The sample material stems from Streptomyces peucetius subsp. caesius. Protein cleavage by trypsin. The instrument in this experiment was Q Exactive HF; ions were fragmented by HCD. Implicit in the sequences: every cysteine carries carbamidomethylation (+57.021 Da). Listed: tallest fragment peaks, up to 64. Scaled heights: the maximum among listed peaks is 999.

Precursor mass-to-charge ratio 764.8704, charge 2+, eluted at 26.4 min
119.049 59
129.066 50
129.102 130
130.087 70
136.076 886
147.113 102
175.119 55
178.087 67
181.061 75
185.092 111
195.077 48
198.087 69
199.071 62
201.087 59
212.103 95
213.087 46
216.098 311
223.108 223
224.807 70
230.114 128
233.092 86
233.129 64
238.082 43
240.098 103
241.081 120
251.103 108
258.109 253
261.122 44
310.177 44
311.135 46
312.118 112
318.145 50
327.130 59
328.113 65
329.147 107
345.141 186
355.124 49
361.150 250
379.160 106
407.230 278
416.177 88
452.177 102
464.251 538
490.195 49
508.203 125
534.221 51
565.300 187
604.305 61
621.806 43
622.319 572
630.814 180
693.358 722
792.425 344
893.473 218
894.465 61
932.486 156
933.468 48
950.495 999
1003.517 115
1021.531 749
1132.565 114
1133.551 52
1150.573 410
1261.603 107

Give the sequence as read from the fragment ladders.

Neutral precursor mass: 1527.726 Da, from m/z 764.8704 at charge 2+.

y series from the C-terminal end, starting value H2O + H+ (19.018):
y1 147.113: +128.095 = K
y2 310.177: +163.064 = Y
y3 407.230: +97.053 = P
y4 464.251: +57.021 = G
y5 565.300: +101.049 = T
y6 622.319: +57.019 = G
y7 693.358: +71.039 = A
y8 792.425: +99.067 = V
y9 893.473: +101.048 = T
y10 950.495: +57.022 = G
y11 1021.531: +71.036 = A
y12 1150.573: +129.042 = E
Subtracting the last y ion from MH+: 378.16 = an unresolved gap

b series, reading in from the N-terminus, initial value a proton (1.007):
b2 251.103: +250.096 = a gap (could be S + Y, in either order)
b3 379.160: +128.057 = Q
b4 508.203: +129.043 = E

Result: [gap 250.096]QEAGTVAGTGPYK, incomplete where a mass is shown.

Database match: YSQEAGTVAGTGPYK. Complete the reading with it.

- YS: calculated 250.095, observed 250.096
Peptide mass: 1527.721 Da (calculated).

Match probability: 99%
Identified fragments:
y1 147.113
y2 310.177
y3 407.230
y4 464.251
y5 565.300
y6 622.319
y7 693.358
y8 792.425
y9 893.473
y10 950.495
y11 1021.531
y12 1150.573
b2 251.103
b3 379.160
b4 508.203
y1-H2O 129.102
y1-NH3 130.087
y6-H2O 604.305
y10-H2O 932.486
y10-NH3 933.468
y11-H2O 1003.517
y12-H2O 1132.565
y12-NH3 1133.551
y13-NH3 1261.603
y13-H2O 2+ 630.814
b2-H2O 233.092
b3-H2O 361.150
b4-H2O 490.195
a2 223.108
int AG 129.066
int SQ-H2O 198.087
int EA 201.087
int AGT-H2O 212.103
int SQ 216.098
int AGT 230.114
int PY-CO 233.129
int QE-H2O 240.098
int QE 258.109
int PY 261.122
int QEA-H2O 311.135
int GPY 318.145
int SQE-H2O 327.130
int QEA 329.147
int SQE 345.141
int SQEA 416.177
imm Y 136.076